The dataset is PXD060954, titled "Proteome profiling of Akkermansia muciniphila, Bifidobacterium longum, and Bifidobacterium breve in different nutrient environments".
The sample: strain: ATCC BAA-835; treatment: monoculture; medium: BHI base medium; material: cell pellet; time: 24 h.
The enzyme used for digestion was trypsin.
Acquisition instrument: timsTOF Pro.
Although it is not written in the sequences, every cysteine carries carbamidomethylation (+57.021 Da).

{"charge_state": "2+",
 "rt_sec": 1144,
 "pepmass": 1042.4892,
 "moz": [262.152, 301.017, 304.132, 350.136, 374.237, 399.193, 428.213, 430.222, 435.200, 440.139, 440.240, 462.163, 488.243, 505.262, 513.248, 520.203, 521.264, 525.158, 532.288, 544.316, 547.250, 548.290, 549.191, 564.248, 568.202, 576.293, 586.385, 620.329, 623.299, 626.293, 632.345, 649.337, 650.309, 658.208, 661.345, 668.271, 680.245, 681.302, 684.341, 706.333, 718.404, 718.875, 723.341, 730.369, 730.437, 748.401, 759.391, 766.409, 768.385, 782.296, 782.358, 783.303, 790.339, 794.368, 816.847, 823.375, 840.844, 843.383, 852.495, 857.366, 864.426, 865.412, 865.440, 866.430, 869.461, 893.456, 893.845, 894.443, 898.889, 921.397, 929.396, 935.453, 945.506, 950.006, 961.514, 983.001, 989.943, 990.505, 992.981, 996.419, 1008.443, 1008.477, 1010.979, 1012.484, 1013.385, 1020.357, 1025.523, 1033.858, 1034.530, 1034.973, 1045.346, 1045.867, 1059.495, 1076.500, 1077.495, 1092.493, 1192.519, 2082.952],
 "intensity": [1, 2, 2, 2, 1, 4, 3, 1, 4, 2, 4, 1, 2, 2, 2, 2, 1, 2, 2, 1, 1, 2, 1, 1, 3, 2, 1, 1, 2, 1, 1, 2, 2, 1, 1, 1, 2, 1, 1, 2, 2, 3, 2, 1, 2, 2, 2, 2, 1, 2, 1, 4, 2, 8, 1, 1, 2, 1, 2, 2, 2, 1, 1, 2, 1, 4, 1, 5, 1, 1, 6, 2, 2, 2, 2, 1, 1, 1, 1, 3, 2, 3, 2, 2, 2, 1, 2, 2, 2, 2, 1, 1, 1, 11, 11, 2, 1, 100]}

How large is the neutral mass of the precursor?
Evaluating 2 × (m/z − 1.00728) gives 2082.964 Da.

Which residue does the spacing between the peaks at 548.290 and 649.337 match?
For a gap of 101.047, the match is threonine (T), with residue mass 101.048.

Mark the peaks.
374.24 is b3; 435.20 is y3; 548.29 is y4; 576.29 is b5; 649.34 is y5; 723.34 is b6; 794.37 is b7; 865.41 is y7; 893.46 is b8; 929.40 is y16^2; 1008.48 is b9; 1059.50 is y9-NH3; 1076.50 is y9; 1077.50 is y9 M+1

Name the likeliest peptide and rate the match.
IIFSDM[+15.9949]AVDPNTDTIEMR, 99%

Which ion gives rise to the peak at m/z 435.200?
m/z 435.200 = y3; the last 3 residues (EMR), charge 1+.

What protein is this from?
Efflux transporter, RND family, MFP subunit (Amuc_0889, B2UQI7), residues 259 to 276.